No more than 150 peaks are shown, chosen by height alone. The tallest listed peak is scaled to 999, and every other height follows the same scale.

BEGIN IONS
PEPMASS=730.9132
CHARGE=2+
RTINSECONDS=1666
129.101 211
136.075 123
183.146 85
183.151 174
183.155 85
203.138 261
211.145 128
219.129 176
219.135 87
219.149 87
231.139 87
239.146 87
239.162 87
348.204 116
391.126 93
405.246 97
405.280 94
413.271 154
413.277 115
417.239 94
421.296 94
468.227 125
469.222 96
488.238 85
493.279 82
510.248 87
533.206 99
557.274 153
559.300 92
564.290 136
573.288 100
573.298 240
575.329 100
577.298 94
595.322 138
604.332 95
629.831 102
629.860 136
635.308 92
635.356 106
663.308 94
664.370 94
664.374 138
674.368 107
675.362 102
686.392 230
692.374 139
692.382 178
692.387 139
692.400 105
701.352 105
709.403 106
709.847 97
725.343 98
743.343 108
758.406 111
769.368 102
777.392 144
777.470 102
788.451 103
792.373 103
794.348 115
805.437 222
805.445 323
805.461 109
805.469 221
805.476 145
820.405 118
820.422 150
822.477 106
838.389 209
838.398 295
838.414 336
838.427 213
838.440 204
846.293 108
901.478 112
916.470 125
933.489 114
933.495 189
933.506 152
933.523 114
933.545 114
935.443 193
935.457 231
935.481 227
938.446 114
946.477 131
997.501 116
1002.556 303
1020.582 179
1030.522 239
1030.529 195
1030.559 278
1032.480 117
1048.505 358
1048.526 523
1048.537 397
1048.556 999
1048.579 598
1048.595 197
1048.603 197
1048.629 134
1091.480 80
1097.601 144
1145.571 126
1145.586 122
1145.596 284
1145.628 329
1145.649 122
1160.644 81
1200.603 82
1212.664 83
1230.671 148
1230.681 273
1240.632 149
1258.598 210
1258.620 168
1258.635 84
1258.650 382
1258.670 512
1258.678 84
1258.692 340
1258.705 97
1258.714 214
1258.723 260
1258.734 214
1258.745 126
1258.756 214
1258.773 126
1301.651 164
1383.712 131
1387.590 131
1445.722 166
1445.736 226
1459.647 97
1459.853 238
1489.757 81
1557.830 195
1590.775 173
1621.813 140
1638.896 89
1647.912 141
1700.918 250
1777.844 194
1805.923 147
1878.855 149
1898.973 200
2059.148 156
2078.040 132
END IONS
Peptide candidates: {"IPHSLSGLQDPIIA": "near certain, 99%"}
Mods: none
Theoretical neutral mass: 1459.8035 Da
Precursor error: +5.7 ppm
Explained intensity: 18%
Backbone bonds with an ion: 11 of 13
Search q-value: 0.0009
Organism: Homo sapiens
Precursor neutral mass: 1459.812 Da
Order not shown by the fragments: S4-S6
Explained peaks:
y2	203.138
y4	413.277
y13++	674.368
b2	211.145
b3	348.204
b6	635.356
b7	692.374
b8	805.461
b9	933.523
b10	1048.537
b11	1145.596
b11++	573.298
b12	1258.670
b12++	629.860
b13++	686.392
b4-H2O	417.239
b9-NH3	916.470
b10-H2O	1030.529
b11-H2O++	564.290
b12-H2O	1240.632
a2	183.151
a7	664.374
a8	777.470
a12	1230.681

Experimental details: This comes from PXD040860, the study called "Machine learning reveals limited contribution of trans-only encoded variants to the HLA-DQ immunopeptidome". Derived from Homo sapiens. Experimental condition: run type: fraction series; strain: IHW09063; material: HLA-homozygous B lymphoblastoid cells; medium: RPMI with 15% fetal bovine serum and sodium pyruvate; extract: HLA-DQ-bound peptides (SPVL3 antibody affinity eluate); fraction: RP-HPLC fraction 23. Peptides analyzed as is, no protease digest. Tandem mass spectra were obtained on TripleTOF 5600.